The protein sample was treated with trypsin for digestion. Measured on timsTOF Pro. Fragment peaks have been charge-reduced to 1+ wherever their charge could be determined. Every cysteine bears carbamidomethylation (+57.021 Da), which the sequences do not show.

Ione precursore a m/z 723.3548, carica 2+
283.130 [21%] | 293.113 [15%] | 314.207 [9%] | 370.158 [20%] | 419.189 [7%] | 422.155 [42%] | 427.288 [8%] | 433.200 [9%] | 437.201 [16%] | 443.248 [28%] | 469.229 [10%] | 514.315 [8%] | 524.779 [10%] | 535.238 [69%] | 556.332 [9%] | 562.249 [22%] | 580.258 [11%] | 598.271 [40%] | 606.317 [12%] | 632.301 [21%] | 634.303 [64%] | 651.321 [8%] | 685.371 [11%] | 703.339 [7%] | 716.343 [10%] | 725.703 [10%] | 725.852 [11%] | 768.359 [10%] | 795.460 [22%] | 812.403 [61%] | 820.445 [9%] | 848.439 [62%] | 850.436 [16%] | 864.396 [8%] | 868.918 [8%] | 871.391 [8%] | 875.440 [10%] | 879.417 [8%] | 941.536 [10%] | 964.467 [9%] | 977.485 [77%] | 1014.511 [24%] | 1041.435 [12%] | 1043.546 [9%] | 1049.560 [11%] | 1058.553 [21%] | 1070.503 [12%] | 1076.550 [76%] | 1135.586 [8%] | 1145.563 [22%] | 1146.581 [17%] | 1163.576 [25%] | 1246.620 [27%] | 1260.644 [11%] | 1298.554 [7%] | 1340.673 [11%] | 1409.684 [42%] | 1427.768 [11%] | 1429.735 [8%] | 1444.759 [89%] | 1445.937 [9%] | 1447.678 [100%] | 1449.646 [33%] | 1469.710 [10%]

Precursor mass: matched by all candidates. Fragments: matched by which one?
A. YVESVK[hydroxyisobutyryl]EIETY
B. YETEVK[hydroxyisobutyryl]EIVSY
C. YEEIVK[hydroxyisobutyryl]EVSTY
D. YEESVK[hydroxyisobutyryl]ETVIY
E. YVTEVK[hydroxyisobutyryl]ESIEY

The peptide is YEEIVK[hydroxyisobutyryl]EVSTY (C).

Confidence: very likely
Matched peaks: b7+ (977.49), b8+ (1076.55), b4+ (535.24), b5+ (634.30), b6+ (848.44), y6+ (812.40), b3+ (422.16), y5+ (598.27), internal-VK[hydroxyisobutyryl]E (443.25), b10-H2O+ (1246.62), b9+ (1163.58), b9-H2O+ (1145.56), y2+ (283.13), y3+ (370.16), b2+ (293.11), a5+ (606.32), y5-H2O+ (580.26), y4+ (469.23), internal-VK[hydroxyisobutyryl] (314.21), a6+ (820.45), internal-EIVK[hydroxyisobutyryl] (556.33), y9-H2O+ (1135.59), internal-IVK[hydroxyisobutyryl] (427.29)